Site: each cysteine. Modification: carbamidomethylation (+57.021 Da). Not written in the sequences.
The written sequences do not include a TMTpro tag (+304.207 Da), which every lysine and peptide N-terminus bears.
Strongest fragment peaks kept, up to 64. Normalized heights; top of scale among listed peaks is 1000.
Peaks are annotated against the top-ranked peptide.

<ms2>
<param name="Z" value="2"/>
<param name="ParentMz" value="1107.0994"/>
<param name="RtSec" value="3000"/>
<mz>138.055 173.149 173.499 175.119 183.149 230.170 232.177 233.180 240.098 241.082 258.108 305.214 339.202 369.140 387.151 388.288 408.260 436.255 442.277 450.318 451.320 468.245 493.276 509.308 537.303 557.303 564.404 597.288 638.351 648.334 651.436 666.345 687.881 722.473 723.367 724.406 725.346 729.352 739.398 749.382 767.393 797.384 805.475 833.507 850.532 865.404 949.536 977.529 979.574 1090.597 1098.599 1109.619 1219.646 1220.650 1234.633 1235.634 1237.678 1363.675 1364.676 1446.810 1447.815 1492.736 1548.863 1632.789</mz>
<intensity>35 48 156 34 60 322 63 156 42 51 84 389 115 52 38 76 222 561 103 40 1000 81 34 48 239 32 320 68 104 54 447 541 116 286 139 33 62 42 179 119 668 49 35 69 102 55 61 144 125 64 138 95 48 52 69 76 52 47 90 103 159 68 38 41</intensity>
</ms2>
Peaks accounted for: 451.320 y1 +K, 564.404 y2 +I, 651.436 y3 +S, 722.473 y4 +A, 850.532 y5 +Q, 979.574 y6 +E, 1446.810 y10, 436.255 b1 +M, 537.303 b2 +T, 666.345 b3 +E, 767.393 b4 +T, 977.529 b6 +PI, 1234.633 b8 +QE, 1363.675 b9 +E, 833.507 y5-NH3, 1090.597 y7-H2O, 1219.646 y8-NH3, 648.334 b3-H2O, 749.382 b4-H2O, 1632.789 b12-NH3, 408.260 a1, 509.308 a2, 638.351 a3, 739.398 a4, 949.536 a6, 1098.599 prec-NH3++, 240.098 internal QE-H2O, 258.108 internal QE, 339.202 internal PIQ, 369.140 internal QEE-H2O, 387.151 internal QEE, 468.245 internal PIQE, 597.288 internal PIQEE, 725.346 internal PIQEEQ, 305.214 cleaved tag, 1220.650 y8-NH3 isotope, 1235.634 b8 isotope, 1447.815 y10 isotope
Assignment: MTETPIQEEQASIK 99%
Mods: only the fixed ones; Error: -2.9 ppm; Share of listed intensity explained: 78%; Bonds covered: 11 of 13; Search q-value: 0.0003; Species: Rattus norvegicus; Residues whose order the peaks leave open: P5-I6, Q7-E8

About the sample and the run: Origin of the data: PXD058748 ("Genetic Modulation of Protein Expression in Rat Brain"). Origin (species): Rattus norvegicus. Experimental condition: material: whole brain. Protein cleavage by trypsin. For these measurements the instrument was Orbitrap Fusion and fragmentation was done by HCD.